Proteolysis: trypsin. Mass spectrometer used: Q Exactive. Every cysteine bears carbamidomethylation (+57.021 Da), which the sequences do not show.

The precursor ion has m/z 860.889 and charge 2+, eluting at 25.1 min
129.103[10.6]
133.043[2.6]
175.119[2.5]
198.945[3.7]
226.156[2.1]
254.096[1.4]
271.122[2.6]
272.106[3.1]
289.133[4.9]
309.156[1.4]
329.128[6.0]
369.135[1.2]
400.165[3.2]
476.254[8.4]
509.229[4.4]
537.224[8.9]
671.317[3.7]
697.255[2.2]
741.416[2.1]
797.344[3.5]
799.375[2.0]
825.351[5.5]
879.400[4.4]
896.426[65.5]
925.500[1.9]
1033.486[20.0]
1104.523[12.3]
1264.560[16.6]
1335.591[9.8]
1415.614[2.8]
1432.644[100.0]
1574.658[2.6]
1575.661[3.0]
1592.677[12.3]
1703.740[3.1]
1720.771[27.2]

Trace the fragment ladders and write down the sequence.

The 2+ precursor at m/z 860.889 corresponds to a neutral mass of 1719.763 Da.

y series, C-terminal end first, starting from the mass of water plus a proton (19.018):
y1 175.119: +156.101 = R
y 671.317: +496.198 = residues not identified by this step
y 799.375: +128.058 = Q
y 896.426: +97.051 = P
y 1033.486: +137.060 = H
y 1104.523: +71.037 = A
y 1264.560: +160.037 = C(+57.02)
y 1335.591: +71.031 = A
y 1432.644: +97.053 = P
y 1592.677: +160.033 = C(+57.02)
Final y -> MH+: 128.09 = K

Starting from a proton (1.007), the b series reads from the N-terminus:
b2 289.133: +288.126 = a gap (could be C(+57.02) + K, in either order)
b 825.351: +536.218 = residues not identified by this step

The steps fix KCPACAHPQ<gap 496.198>R, where a mass stands for residues that they leave open.

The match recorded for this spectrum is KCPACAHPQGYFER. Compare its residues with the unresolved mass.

496.198 = GYFE (calculated 496.196)
The peptide's calculated mass is 1719.761 Da.

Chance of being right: 99%
Assignments: 133.043 (imm(C(cam))), 175.119 (y1+), 271.122 (b2-H2O+), 272.106 (b2-NH3+), 289.133 (b2+), 329.128 (int CPA), 369.135 (int CAH), 400.165 (int PACA), 537.224 (int PACAH), 671.317 (y5+), 799.375 (y6+), 825.351 (b7+), 879.400 (y7-NH3+), 896.426 (y7+), 1033.486 (y8+), 1104.523 (y9+), 1264.560 (y10+), 1335.591 (y11+), 1415.614 (y12-NH3+), 1432.644 (y12+), 1574.658 (y13-H2O+), 1575.661 (y13-NH3+), 1592.677 (y13+), 1720.771 (precursor+)